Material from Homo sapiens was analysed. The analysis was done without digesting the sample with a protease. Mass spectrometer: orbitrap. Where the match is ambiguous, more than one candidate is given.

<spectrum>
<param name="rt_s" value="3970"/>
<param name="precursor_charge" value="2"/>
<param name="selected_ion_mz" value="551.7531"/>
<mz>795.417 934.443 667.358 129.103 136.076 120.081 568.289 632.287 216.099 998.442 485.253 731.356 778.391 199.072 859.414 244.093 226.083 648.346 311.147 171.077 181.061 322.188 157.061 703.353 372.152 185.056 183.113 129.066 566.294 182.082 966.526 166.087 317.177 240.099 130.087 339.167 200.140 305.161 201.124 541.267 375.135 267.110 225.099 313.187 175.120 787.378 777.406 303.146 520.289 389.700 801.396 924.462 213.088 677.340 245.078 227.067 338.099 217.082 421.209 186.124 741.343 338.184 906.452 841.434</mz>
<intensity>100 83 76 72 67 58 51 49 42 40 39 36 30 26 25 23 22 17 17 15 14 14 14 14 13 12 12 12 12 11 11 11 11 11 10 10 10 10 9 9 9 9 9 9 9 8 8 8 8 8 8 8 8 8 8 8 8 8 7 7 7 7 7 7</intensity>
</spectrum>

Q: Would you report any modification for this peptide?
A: Yes, as follows: oxidation on M5.

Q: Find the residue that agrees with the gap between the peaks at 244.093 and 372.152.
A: Measured gap 128.059 versus residue mass 128.059: a match to glutamine (Q).

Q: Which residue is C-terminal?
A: F = phenylalanine.

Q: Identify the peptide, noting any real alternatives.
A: NEQVM(ox)YRF
Posterior probability: 99%

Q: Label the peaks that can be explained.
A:
| m/z | ion |
|---|---|
| 120.08 | Imm-F |
| 136.08 | Imm-Y |
| 166.09 | y1 |
| 216.10 | a2 |
| 226.08 | b2-H2O |
| 227.07 | b2-NH3 |
| 244.09 | b2 |
| 305.16 | y2-NH3 |
| 322.19 | y2 |
| 372.15 | b3 |
| 485.25 | y3 |
| 568.29 | y4-CH4SO |
| 632.29 | y4 |
| 667.36 | y5-CH4SO |
| 731.36 | y5 |
| 795.42 | y6-CH4SO |
| 859.41 | y6 |
| 924.46 | y7-CH4SO |